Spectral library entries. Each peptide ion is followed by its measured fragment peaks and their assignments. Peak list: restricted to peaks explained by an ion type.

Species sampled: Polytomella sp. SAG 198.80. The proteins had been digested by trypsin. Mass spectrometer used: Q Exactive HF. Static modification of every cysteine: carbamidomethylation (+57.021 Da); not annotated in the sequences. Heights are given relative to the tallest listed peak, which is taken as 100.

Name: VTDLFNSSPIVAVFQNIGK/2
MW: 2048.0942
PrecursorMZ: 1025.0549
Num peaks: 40
120.081 1 F immonium
201.123 3 b2
204.134 2 y2
211.143 1 internal PI
229.118 1 internal DL
261.158 1 internal LF
262.117 1 internal FN
276.133 2 internal FQ
298.139 8 b3-H2O
310.211 3 internal PIV
316.149 17 b3
317.217 2 y3
330.165 5 internal TDL
349.149 2 internal FNS
356.191 1 internal QNI
375.201 3 internal LFN
376.186 1 internal DLF
381.249 5 internal PIVA
390.174 4 internal FQN
401.238 7 a4
414.230 1 y4-NH3
429.235 7 b4
431.261 6 y4
477.232 4 internal TDLF
480.315 5 internal PIVAV
490.224 2 internal DLFN
542.293 4 y5-NH3
559.316 11 y5
576.296 4 b5
672.342 7 b6-H2O
689.356 7 y6-NH3
706.385 41 y6
805.453 26 y7
876.491 35 y8
975.550 18 y9
1168.664 7 y11-NH3
1185.698 100 y11
1272.726 36 y12
1359.753 29 y13
1473.782 30 y14
Assignment confidence: confident